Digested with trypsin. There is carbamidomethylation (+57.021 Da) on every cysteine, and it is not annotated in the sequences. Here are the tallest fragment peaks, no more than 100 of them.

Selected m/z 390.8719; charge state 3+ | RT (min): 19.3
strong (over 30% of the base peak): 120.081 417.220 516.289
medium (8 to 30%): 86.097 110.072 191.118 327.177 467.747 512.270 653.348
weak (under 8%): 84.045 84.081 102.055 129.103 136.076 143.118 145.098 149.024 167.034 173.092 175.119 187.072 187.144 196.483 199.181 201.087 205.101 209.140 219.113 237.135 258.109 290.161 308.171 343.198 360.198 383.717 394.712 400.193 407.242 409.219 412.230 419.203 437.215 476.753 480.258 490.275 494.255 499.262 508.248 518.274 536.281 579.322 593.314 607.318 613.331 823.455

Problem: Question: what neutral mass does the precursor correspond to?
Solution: That works out to 1169.594 Da: (m/z − 1.00728) × 3.

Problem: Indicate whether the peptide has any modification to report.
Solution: Nope.

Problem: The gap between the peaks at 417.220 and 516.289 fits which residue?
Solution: Here the gap is 99.069, a match for valine (V) with its residue mass of 99.068.

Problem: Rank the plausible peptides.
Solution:
- FAEGIHVGGQR, probability 0.99

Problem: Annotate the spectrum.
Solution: 84.045 [immonium E-H2O]; 86.097 [immonium L/I]; 102.055 [immonium E]; 110.072 [immonium H]; 120.081 [immonium F]; 173.092 [int. AE-CO]; 175.119 [y1]; 187.072 [int. EG]; 191.118 [a2]; 201.087 [int. AE]; 209.140 [int. HV-CO]; 219.113 [b2]; 237.135 [int. HV]; 258.109 [int. AEG]; 308.171 [int. GIH]; 327.177 [y6++]; 360.198 [y3]; 383.717 [y7++]; 400.193 [y4-NH3]; 407.242 [int. GIHV]; 412.230 [y8++]; 417.220 [y4]; 437.215 [int. EGIH]; 467.747 [y9-H2O++]; 476.753 [y9++]; 499.262 [y5-NH3]; 512.270 [y10++]; 516.289 [y5]; 653.348 [y6]; 823.455 [y8]

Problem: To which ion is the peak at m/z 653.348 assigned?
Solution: It is y6 at m/z 653.348: the last 6 residues (HVGGQR), charge 1+.

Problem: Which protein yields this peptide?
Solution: Profilin (SMACR_00958, A0A8S8ZRR2), residues 64 to 74.